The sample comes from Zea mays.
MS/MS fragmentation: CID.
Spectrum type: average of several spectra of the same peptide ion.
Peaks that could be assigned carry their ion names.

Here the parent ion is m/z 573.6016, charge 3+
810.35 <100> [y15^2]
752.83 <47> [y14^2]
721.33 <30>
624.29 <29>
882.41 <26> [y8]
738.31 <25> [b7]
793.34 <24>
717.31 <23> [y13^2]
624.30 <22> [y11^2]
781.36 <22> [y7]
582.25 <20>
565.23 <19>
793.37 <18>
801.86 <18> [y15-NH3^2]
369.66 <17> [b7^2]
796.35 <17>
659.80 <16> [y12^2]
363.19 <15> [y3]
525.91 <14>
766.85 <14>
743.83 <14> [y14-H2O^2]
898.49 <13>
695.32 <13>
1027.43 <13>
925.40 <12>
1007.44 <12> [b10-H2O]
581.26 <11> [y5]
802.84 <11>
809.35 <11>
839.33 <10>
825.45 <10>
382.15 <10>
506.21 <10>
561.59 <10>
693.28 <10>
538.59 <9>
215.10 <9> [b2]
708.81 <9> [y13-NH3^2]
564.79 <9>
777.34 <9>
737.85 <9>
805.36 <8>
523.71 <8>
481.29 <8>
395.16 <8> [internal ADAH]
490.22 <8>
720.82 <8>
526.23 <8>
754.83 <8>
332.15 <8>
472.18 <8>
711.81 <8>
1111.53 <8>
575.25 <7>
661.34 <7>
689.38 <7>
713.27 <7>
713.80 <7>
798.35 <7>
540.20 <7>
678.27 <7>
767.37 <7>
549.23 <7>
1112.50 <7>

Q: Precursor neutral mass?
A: It comes to 1717.783 Da, via (m/z − 1.00728) × 3.

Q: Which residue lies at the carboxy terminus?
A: Lysine [K].

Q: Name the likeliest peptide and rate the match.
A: VDADAHEVTSLSMDTK, probability 99%

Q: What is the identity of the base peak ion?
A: The annotation at m/z 810.35 is y15^2, which stands for the last 15 residues (DADAHEVTSLSMDTK), charge 2+.